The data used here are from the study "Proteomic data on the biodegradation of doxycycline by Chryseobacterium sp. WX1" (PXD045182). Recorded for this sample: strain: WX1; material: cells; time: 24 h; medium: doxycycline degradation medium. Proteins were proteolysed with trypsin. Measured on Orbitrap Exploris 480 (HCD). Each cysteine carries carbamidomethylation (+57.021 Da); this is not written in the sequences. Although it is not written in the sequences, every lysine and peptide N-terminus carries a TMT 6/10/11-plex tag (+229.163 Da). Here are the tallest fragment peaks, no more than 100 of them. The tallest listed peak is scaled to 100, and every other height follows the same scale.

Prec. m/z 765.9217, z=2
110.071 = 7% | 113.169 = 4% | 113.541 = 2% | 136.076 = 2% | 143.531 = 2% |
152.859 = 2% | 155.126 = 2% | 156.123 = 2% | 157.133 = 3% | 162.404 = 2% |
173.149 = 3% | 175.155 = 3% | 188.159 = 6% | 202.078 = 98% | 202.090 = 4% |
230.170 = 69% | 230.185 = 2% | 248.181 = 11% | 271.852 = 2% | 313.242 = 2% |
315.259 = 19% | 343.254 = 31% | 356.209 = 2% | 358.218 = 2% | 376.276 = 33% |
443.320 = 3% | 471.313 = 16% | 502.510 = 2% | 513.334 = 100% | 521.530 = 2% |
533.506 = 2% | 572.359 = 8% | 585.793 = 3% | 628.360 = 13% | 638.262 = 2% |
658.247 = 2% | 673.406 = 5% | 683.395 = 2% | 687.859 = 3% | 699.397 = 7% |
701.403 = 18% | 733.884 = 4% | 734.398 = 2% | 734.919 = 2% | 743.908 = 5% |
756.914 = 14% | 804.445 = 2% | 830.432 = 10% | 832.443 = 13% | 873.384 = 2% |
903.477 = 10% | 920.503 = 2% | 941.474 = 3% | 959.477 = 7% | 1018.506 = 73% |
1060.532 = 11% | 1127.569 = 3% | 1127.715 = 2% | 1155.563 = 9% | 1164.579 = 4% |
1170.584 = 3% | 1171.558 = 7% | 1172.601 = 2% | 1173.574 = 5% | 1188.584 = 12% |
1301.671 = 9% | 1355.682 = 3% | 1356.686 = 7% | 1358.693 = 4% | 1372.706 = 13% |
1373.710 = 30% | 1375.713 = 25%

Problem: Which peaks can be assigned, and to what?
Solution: y1 +K = 376.276 | y2 +H = 513.334 | y3 +D = 628.360 | y4 +A = 699.397 | y5 +M = 830.432 | y6 +E = 959.477 | y7 +T = 1060.532 | y8 +Q = 1188.584 | b1 +I = 343.254 | b2 +Q = 471.313 | b3 +T = 572.359 | b4 +E = 701.403 | b5 +M = 832.443 | b6 +A = 903.477 | b7 +D = 1018.506 | b8 +H = 1155.563 | y6-H2O = 941.474 | y8-H2O = 1170.584 | y8-NH3 = 1171.558 | y8-H2O++ = 585.793 | b4-H2O = 683.395 | a1 = 315.259 | a2 = 443.320 | a4 = 673.406 | a5 = 804.445 | a8 = 1127.569 | precursor-H2O++ = 756.914 | H immonium = 110.071 | intact tag = 230.170

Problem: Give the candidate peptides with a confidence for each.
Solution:
1. IQTEMADHK (confidence 99%)

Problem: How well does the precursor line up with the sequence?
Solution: The calculated m/z equals 765.9212; accordingly, the error equals +0.7 ppm.

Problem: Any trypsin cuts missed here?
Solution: Zero.

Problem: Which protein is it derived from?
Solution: Polyphosphate kinase (ppk1, A0A411DJF4, Chryseobacterium indologenes), residues 99 to 107.

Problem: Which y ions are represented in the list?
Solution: y1, y2, y3, y4, y5, y6, y7 and y8.